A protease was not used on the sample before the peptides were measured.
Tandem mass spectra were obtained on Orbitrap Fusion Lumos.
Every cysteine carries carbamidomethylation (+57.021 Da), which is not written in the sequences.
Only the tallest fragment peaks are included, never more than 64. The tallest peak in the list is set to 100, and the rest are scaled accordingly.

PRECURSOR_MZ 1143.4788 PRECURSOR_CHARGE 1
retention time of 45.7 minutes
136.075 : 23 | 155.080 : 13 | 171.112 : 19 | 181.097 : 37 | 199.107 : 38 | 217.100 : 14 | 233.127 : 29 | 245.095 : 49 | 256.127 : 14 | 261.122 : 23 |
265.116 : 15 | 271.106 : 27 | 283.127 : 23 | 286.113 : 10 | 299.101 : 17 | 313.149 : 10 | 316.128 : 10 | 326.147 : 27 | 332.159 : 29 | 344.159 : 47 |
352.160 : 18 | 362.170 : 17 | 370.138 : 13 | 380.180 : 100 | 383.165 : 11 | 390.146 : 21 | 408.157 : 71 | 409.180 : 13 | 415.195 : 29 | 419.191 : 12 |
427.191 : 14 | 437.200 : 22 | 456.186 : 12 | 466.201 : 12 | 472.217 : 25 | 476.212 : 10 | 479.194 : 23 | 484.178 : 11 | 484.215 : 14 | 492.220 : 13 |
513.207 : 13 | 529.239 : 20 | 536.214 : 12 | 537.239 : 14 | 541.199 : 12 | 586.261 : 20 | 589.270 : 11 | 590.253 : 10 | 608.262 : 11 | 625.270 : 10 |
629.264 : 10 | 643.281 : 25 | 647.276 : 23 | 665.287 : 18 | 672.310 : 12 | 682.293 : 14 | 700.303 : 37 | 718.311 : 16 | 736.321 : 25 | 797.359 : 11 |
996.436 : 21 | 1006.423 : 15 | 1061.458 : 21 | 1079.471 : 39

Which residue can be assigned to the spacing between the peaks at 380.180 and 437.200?
The gap comes to 57.020. The residue that fits is glycine (G), residue mass 57.021.

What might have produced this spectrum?
M[+15.9949]PYAGGGGGPTY, firm, 99%

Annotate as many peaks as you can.
136.08 imm Y
181.10 b2-64
217.10 a2
245.10 b2
256.13 internal GPT
265.12 y2-18
283.13 y2
313.15 internal GGPT
332.16 internal PYA
344.16 b3-64
362.17 y3-18
380.18 y3
408.16 b3
415.20 b4-64
419.19 y4-18
437.20 y4
472.22 b5-64
479.19 b4
529.24 b6-64
536.21 b5
586.26 b7-64
590.25 y7-18
608.26 y7
643.28 b8-64
647.28 y8-18
665.29 y8
700.30 b9-64
718.31 y9-18
736.32 y9
996.44 y11
1079.47 parent-64